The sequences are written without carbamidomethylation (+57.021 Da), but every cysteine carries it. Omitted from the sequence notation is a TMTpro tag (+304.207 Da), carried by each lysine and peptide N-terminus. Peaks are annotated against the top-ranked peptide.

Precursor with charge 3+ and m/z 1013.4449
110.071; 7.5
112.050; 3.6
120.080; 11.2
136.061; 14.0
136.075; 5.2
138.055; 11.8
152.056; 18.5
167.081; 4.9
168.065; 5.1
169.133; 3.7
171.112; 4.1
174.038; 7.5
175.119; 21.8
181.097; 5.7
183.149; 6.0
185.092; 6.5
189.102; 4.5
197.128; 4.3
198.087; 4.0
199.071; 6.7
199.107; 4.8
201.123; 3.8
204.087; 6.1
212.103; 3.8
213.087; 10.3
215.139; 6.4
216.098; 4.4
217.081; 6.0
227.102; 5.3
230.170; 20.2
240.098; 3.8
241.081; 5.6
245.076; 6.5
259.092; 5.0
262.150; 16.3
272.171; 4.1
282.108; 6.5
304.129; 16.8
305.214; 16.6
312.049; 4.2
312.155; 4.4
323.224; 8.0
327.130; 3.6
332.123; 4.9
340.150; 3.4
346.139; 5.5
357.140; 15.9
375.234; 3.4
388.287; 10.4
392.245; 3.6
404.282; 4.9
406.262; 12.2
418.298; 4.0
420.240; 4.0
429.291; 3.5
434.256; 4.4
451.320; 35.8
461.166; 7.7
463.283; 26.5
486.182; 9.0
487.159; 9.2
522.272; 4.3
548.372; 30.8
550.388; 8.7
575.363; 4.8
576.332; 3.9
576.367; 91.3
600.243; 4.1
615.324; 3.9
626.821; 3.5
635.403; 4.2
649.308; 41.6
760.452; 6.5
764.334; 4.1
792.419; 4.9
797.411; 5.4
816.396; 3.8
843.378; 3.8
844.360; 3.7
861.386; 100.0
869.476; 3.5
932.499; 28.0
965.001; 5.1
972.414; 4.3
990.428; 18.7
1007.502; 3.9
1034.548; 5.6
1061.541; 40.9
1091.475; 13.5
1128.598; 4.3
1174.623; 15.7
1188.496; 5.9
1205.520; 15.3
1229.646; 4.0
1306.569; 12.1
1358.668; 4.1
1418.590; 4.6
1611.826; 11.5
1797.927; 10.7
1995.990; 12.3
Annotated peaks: 175.12 y1+; 262.15 y2+; 375.23 y3+; 649.31 y5+; 764.33 y6+; 861.39 y7+; 990.43 y8+; 1091.48 y9+; 1205.52 y10+; 1306.57 y11+; 406.26 b1+; 463.28 b2+; 576.37 b3+; 760.45 b5+; 932.50 b7+; 1061.54 b8+; 1174.62 b9+; 843.38 y7-H2O+; 844.36 y7-NH3+; 972.41 y8-H2O+; 1188.50 y10-NH3+; 1418.59 y12-NH3+; 1358.67 b11-H3PO4+; 548.37 a3+; 167.08 int(PS-H2O); 171.11 int(GL); 185.09 int(PS); 198.09 int(TN-H2O); 199.11 int(EP-CO); 201.12 int(IS); 213.09 int(PD); 216.10 int(TN); 217.08 int(DE-CO); 227.10 int(EP); 245.08 int(DE); 357.14 int(PSGD); 486.18 int(PSGDE); 487.16 int(PDCN); 600.24 int(PDCNI); 120.08 F immonium; 305.21 cleaved tag
Putative peptide: TGLPSGDELDS[Phospho]FETNTEPDCNISR, firm
Calculated mass: 3037.3184 Da
Error: -1.8 ppm
Explained intensity: 62%
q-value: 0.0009
Precursor neutral mass: 3037.313 Da

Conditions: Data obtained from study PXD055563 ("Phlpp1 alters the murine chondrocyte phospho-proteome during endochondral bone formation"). Sample origin: Mus musculus. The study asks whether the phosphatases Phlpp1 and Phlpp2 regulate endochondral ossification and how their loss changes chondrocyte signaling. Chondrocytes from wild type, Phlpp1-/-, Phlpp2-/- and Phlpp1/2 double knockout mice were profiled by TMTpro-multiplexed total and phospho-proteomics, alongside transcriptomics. Conditions of this sample: material: chondrocytes; extract: phosphopeptide enriched (Fe-NTA); fraction: 07. Proteolysis was carried out with trypsin. The measurements were made on Orbitrap Fusion Lumos.